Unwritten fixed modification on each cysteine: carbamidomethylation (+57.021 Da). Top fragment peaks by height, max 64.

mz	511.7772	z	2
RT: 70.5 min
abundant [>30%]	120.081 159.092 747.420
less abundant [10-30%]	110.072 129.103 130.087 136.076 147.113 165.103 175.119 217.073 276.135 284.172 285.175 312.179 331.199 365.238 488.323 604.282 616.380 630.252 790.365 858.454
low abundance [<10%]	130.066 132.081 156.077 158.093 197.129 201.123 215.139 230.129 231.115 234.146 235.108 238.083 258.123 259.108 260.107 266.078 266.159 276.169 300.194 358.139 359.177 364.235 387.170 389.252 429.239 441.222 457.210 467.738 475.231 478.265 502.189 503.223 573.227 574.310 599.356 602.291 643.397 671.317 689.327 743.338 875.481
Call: FQMQVLTR
Chance of being right: 99%
Next best: nothing close
PTMs: none; Formula: C45H75N13O12S; Monoisotopic mass: 1021.5379 Da; Precursor mass error: +1.9 ppm; Matched intensity: 38%; Cleavages seen: 7 of 7; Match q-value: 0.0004
Explained peaks:
y1: 175.119
y2: 276.169
y3: 389.252
y4: 488.323
y5: 616.380
y6: 747.420
y7: 875.481
b2: 276.135
y1-NH3: 158.093
y5-NH3: 599.356
y7-NH3: 858.454
y7-H2O++: 429.239
b2-H2O: 258.123
b2-NH3: 259.108
int(MQV): 359.177
imm(F): 120.081

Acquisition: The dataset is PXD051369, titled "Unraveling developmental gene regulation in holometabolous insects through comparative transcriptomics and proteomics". Taxonomy: Bombyx mori. Sample conditions: material: whole animal; time: pupa, day 3 post-pupation; stage: pupa. Peptides were produced with trypsin as the protease. Mass spectrometer Orbitrap Exploris 480, fragmentation HCD.